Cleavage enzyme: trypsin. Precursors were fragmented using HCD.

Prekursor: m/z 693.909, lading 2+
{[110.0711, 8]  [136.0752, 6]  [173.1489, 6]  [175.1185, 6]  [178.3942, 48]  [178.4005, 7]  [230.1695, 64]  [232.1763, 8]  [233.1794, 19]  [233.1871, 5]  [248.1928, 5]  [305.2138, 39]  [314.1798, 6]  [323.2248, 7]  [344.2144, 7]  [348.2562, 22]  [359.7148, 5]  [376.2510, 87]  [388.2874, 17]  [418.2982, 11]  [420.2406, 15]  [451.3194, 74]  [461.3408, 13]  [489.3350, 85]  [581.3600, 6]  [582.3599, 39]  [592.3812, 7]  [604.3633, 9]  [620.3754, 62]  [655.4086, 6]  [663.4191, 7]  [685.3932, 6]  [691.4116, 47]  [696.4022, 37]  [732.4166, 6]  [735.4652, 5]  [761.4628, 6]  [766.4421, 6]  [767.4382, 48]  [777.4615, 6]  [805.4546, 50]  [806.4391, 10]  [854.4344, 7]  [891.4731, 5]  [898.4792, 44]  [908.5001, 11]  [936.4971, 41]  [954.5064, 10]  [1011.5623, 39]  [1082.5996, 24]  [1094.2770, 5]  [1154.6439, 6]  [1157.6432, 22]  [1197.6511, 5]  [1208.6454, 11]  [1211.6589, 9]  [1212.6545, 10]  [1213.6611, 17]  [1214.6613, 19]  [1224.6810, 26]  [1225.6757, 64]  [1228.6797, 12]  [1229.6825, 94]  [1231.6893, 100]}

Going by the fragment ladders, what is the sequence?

Precursor (2+) at m/z 693.909: neutral mass 1385.803 Da.

Starting from water plus a proton (19.018), the y series reads from the C-terminus:
y1 451.3194: +432.3016 = K(+304.21)
y2 582.3599: +131.0405 = M
y3 696.4022: +114.0423 = N
y4 767.4382: +71.0360 = A
y5 898.4792: +131.0410 = M
y6 1011.5623: +113.0831 = L/I
Last y ion to MH+: 375.25 = A with the terminal +304.21

Reading the b ions from the N-terminus, with a proton (1.007) as the start:
b1 376.2510: +375.2437 = A with the terminal +304.21
b2 489.3350: +113.0840 = L/I
b3 620.3754: +131.0404 = M
b4 691.4116: +71.0362 = A
b5 805.4546: +114.0430 = N
b6 936.4971: +131.0425 = M
From the final b ion to the full peptide (MH+, water subtracted): 432.30 = K(+304.21)

This spectrum was matched to [TMTpro]-ALMANMK[TMTpro], which has a computed mass of 1385.802 Da. Caveat: nothing in these steps tells L from I.

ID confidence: 99%
Assigned peaks: y1 (451.3194) | y2 (582.3599) | y3 (696.4022) | y4 (767.4382) | y5 (898.4792) | y6 (1011.5623) | b1 (376.2510) | b2 (489.3350) | b3 (620.3754) | b4 (691.4116) | b5 (805.4546) | b6 (936.4971) | a1 (348.2562) | a2 (461.3408) | a3 (592.3812) | a4 (663.4191) | a5 (777.4615) | a6 (908.5001) | p-17(2+) (685.3932) | cleaved tag (305.2138)